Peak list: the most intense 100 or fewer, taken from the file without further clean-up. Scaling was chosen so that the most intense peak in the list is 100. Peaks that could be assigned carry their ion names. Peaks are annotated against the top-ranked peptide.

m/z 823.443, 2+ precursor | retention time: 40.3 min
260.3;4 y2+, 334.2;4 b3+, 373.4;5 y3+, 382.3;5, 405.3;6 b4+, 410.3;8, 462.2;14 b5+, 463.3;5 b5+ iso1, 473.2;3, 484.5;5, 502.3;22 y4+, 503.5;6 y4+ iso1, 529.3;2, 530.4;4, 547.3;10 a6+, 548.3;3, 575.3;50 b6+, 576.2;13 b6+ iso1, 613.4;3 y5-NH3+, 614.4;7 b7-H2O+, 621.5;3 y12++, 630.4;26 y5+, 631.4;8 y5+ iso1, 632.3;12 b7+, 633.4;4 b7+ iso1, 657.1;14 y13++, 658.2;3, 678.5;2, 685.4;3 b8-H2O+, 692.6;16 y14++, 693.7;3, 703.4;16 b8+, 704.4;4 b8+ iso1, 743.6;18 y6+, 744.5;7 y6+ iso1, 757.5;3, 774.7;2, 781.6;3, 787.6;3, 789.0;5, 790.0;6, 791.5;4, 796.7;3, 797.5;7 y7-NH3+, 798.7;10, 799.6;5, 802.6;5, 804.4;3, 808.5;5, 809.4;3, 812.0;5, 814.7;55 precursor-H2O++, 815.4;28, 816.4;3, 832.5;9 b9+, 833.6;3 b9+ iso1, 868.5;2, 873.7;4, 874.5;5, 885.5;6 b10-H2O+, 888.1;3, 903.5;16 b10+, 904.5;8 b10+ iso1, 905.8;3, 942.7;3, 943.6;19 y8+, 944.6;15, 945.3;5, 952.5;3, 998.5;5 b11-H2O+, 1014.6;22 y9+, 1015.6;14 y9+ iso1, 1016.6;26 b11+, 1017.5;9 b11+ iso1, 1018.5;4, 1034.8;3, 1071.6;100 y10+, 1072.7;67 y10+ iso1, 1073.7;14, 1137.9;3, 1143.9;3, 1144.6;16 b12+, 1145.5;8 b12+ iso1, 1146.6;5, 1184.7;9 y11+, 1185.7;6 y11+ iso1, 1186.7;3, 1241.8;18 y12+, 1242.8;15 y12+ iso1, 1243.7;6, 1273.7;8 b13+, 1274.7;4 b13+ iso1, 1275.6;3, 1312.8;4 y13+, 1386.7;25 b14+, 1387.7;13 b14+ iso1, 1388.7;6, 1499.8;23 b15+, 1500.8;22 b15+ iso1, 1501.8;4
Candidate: DFAAGIGAEAIQELLK
Confidence: almost certain
Intensity explained: 78%
Protein match: DNA-directed RNA polymerase subunit beta' (rpoC, A0ABT5US91)
Organism: Eubacterium limosum
Residues whose order the peaks leave open: D1-F2

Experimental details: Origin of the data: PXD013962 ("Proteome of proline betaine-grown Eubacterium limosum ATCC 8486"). The sample was taken from Eubacterium limosum. Experimental condition: strain: ATCC 8486; material: cells; medium: defined medium with 50 mM proline betaine; treatment: growth substrate proline betaine. Protease used: trypsin. Instrument for these spectra: Orbitrap Fusion. The fragment scans are low resolution (about ±0.5 m/z).